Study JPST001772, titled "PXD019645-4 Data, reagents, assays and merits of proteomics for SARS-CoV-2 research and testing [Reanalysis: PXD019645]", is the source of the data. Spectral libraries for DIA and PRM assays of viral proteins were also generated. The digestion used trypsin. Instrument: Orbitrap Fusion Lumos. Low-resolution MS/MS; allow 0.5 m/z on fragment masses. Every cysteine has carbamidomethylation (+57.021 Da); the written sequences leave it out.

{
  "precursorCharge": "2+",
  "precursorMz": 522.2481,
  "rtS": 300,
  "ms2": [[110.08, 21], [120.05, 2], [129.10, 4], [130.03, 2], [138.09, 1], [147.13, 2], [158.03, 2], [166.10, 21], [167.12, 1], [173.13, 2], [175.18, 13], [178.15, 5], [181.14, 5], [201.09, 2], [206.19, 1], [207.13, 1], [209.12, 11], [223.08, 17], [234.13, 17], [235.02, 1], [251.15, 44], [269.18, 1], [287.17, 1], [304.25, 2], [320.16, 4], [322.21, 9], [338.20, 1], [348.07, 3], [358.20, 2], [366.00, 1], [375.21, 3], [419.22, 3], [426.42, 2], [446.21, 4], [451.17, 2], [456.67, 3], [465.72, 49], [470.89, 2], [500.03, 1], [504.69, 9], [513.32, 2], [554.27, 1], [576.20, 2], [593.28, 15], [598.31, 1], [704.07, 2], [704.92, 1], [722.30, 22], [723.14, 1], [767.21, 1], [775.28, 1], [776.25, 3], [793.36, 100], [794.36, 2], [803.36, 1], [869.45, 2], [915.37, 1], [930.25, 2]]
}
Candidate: YSEGREFR
Probability correct: 0.98
Competing matches: none found
Mods: none | Monoisotopic mass: 1042.4832 Da | Precursor error: -1.5 ppm | Share of listed intensity explained: 56% | Backbone bonds with an ion: 4 of 7 | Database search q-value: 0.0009 | Measured neutral mass: 1042.482 Da | Order not fixed by the main ion series: Y1-S2, E3-R5
Explained peaks: [(175.18, "y1"), (322.21, "y2"), (793.36, "y6"), (251.15, "b2"), (593.28, "b5"), (722.30, "b6"), (776.25, "y6-NH3"), (234.13, "b2-NH3"), (419.22, "b4-H2O"), (223.08, "a2"), (723.14, "b6 13C"), (794.36, "y6 13C")]